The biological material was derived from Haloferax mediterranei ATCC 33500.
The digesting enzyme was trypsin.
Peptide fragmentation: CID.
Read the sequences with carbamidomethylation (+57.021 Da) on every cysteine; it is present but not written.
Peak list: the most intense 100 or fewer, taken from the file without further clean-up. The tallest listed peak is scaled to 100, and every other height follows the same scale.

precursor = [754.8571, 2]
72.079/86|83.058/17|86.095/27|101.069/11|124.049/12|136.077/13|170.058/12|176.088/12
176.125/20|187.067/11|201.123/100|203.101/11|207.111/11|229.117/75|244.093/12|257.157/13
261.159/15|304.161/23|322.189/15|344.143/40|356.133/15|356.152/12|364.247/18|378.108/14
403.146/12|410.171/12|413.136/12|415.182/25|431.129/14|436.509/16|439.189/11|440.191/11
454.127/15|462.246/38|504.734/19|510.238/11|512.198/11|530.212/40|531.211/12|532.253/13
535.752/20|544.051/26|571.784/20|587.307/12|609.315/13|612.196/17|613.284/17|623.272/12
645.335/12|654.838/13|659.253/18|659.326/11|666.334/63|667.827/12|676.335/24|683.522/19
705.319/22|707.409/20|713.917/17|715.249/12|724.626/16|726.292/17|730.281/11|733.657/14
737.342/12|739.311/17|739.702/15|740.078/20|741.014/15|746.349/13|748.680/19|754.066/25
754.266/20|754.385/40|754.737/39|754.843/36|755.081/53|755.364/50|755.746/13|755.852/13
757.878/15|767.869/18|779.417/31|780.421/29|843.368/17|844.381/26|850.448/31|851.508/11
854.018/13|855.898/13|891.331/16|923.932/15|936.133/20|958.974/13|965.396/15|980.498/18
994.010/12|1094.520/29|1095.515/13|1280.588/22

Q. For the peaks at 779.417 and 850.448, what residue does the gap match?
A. Between the peaks lies a gap of 71.031, matching alanine (A), for which the residue mass is 71.037.

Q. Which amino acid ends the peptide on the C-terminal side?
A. R, that is, arginine.

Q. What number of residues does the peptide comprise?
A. Its length is 13 residues.

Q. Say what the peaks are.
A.
y3 +WTR: 462.246
y4 +F: 609.315
y5 +G: 666.334
y6 +L: 779.417
y7 +A: 850.448
y9 +DE: 1094.520
y11 +DA: 1280.588
y12^2 +E: 705.319
b2 +VE: 229.117
b3 +D: 344.143
b4 +A: 415.182
b5 +D: 530.212
b6 +E: 659.253
b7 +A: 730.281
b8 +L: 843.368
b5-H2O: 512.198
a2: 201.123
precursor-NH3^2: 746.349
V immonium: 72.079
L/I immonium: 86.095
b5 M+1: 531.211
y6 M+1: 780.421
y9 M+1: 1095.515

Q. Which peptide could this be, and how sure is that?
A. VEDADEALGFWTR
Conf.: 0.99

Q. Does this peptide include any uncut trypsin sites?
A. Zero.

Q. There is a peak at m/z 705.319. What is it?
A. The identity of the m/z 705.319 peak is y12^2: the last 12 residues (EDADEALGFWTR), charge 2+.

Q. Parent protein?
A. Glyoxalase (glo, I3R2Z5), residues 141 to 153.